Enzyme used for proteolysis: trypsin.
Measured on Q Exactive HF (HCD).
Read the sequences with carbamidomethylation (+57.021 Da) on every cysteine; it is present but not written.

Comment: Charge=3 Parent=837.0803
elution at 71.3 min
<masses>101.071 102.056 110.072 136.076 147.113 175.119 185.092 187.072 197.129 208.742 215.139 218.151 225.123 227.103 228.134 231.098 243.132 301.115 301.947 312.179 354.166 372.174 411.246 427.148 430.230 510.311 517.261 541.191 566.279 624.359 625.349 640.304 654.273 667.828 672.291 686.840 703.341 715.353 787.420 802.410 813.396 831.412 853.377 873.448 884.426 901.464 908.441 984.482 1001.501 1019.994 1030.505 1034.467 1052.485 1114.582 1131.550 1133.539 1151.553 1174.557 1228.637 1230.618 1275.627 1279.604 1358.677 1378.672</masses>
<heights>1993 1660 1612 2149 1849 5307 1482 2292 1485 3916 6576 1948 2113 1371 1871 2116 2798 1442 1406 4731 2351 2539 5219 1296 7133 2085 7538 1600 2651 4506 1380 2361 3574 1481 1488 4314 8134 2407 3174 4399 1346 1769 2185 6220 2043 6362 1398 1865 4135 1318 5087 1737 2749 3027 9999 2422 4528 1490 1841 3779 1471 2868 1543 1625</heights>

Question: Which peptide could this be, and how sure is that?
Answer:
* EIEVSHWGNVQVTENYNVVHR [99%]

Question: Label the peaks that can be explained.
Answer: 101.071 imm Q, 102.056 a1, 110.072 imm H, 136.076 imm Y, 175.119 y1, 215.139 a2, 225.123 b2-18, 228.134 internal-VQ, 231.098 internal-TE, 243.132 b2, 312.179 y2, 354.166 b3-18, 372.174 b3, 411.246 y3, 510.311 y4, 566.279 y9^2, 624.359 y5, 640.304 b11^2, 787.420 y6, 831.412 precursor-17^3, 884.426 y7-17, 901.464 y7, 1019.994 y17^2, 1030.505 y8, 1034.467 b9-18, 1052.485 b9, 1131.550 y9, 1133.539 b10-18, 1151.553 b10, 1230.618 y10, 1279.604 b11, 1358.677 y11, 1378.672 b12